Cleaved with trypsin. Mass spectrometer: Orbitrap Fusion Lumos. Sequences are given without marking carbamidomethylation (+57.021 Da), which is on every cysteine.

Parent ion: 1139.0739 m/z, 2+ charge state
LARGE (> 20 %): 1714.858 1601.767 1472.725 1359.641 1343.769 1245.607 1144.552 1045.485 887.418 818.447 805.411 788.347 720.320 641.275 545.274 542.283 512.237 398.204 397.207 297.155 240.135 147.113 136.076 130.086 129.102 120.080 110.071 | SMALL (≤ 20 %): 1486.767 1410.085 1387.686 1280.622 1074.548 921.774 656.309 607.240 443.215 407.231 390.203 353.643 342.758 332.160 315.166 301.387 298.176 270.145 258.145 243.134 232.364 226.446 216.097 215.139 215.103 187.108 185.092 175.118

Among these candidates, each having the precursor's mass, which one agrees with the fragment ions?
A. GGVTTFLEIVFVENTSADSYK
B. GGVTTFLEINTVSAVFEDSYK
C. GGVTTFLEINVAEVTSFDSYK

It's B: GGVTTFLEINTVSAVFEDSYK. b and y ions matched in the spectrum: 9 for A, 15 for B and 10 for C.

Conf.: high, 90%
Assigned peaks: Imm-F = 120.080, y(1)-H2O+ = 129.102, y(1)-NH3+ = 130.086, Imm-Y = 136.076, y(1)+ = 147.113, internal-VS = 187.108, internal-LE-CO = 215.139, internal-NT = 216.097, internal-GVT-H2O = 240.135, internal-LE = 243.134, internal-GVT = 258.145, b(4)-H2O+ = 297.155, b(4)+ = 315.166, internal-FLE = 390.203, y(3)+ = 397.207, b(5)-H2O+ = 398.204, y(4)+ = 512.237, b(6)-H2O+ = 545.274, y(5)+ = 641.275, y(6)+ = 788.347, b(8)+ = 805.411, y(7)+ = 887.418, y(9)+ = 1045.485, y(10)+ = 1144.552, y(11)+ = 1245.607, y(12)+ = 1359.641, y(13)+ = 1472.725, y(14)+ = 1601.767, y(15)+ = 1714.858